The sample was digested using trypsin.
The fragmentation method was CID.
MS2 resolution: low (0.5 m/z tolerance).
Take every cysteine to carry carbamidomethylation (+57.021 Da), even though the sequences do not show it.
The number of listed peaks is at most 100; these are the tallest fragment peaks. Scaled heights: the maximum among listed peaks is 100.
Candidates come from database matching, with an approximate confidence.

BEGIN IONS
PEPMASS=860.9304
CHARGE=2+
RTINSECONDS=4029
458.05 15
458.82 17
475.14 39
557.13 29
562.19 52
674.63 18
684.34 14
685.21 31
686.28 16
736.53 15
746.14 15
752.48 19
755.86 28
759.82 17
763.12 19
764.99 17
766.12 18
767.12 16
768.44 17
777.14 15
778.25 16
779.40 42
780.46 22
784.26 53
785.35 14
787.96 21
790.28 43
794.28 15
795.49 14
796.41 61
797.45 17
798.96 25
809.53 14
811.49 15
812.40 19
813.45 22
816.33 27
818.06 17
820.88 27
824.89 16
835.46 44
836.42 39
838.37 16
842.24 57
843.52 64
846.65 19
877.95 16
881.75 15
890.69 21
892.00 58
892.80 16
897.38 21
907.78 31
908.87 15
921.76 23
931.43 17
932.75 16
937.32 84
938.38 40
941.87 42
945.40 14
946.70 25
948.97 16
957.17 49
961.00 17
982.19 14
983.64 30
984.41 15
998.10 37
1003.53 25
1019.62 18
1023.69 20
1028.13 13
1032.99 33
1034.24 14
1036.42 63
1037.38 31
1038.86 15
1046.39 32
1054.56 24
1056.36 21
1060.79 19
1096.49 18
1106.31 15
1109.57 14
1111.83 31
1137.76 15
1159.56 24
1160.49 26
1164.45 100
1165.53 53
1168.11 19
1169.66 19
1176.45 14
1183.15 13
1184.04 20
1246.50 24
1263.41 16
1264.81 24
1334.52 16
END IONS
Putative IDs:
- VDTAAVGAVFDISNADR, probability 99%
Calculated mass: 1719.8428 Da | Mass error: +2.0 ppm | Cleavages seen: 9 of 16 | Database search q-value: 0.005 | Cleavage: one end was not made by the enzyme | Residues the ladder does not order: D2-A4, A5-V6, G7-A8, N14-R17
Fragment annotation: 475.14 is y4, 562.19 is y5, 790.28 is y7, 937.32 is y8, 1036.42 is y9, 1164.45 is y11, 1334.52 is y13, 811.49 is y16 2+, 557.13 is b6, 685.21 is b8, 784.26 is b9, 931.43 is b10, 1046.39 is b11, 1159.56 is b12, 1246.50 is b13, 458.05 is b5 or y4-NH3, 686.28 is b8 13C, 785.35 is b9 13C, 938.38 is y8 13C, 1037.38 is y9 13C, 1165.53 is y11 13C